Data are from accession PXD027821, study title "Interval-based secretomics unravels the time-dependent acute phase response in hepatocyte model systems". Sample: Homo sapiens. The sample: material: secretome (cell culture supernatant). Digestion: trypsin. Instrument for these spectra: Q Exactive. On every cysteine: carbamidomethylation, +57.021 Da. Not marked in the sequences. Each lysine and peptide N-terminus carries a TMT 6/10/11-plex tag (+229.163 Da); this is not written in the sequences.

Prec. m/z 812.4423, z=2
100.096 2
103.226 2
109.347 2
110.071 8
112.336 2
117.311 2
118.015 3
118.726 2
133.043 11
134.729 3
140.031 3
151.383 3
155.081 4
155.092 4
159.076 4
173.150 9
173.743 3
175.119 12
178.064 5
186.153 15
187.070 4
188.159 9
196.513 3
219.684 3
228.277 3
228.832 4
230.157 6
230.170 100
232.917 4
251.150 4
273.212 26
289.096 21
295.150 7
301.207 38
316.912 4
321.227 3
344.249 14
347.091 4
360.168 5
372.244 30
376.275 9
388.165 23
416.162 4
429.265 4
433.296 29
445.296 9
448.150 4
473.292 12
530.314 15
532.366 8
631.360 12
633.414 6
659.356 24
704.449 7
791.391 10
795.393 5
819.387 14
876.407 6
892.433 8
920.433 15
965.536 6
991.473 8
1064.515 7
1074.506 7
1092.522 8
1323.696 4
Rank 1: AATGECTATVGK
ID confidence: 0.99
Other contenders: nothing close
Theoretical neutral mass: 1622.8704 Da; Precursor mass error: -0.2 ppm; Protein: Kininogen-1 (KNG1, P01042); Measured neutral mass: 1622.870 Da; Order not fixed by the main ion series: none
Explained peaks:
ion	m/z
imm C(cam)	133.043
internal TG	159.076
internal GE	187.070
tag ion	230.170
a1	273.212
b1	301.207
a2	344.249
b2	372.244
y1	376.275
y2	433.296
a3	445.296
internal TGEC	448.150
b3	473.292
b4	530.314
y3	532.366
a5	631.360
y4	633.414
b5	659.356
y5	704.449
a6	791.391
b6	819.387
b7	920.433
y7	965.536
b8	991.473
b9-H2O	1074.506
b9	1092.522